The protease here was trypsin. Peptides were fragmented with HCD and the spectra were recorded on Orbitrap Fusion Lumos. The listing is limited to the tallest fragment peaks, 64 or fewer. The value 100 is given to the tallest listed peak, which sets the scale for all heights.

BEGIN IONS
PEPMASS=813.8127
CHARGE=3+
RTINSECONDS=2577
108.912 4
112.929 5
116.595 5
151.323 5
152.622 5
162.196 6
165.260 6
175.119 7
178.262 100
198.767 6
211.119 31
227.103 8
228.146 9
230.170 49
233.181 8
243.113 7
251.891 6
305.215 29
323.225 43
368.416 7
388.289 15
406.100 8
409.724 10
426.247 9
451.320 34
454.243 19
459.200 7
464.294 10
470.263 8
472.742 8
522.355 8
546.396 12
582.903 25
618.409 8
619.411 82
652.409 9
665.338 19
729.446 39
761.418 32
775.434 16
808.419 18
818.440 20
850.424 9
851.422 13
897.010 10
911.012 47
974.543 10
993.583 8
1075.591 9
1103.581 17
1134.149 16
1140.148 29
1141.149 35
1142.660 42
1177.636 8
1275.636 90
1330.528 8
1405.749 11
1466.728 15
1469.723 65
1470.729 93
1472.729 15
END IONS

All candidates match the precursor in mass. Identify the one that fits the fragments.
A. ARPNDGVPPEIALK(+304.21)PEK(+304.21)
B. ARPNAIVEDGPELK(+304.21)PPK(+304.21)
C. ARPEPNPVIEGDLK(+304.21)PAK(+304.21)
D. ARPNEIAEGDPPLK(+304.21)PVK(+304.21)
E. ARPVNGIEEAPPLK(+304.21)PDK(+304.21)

The peptide is ARPEPNPVIEGDLK(+304.21)PAK(+304.21) (C).

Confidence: 99%
Ion assignments:
b12	1275.636
y3	619.411
b14++	911.012
y1	451.320
b2-NH3	211.119
tag ion	305.215
y5++	582.903
b4	454.243
b6	665.338
b10	1103.581
b9	974.543
a10	1075.591
a4	426.247
b2	228.146
y2	522.355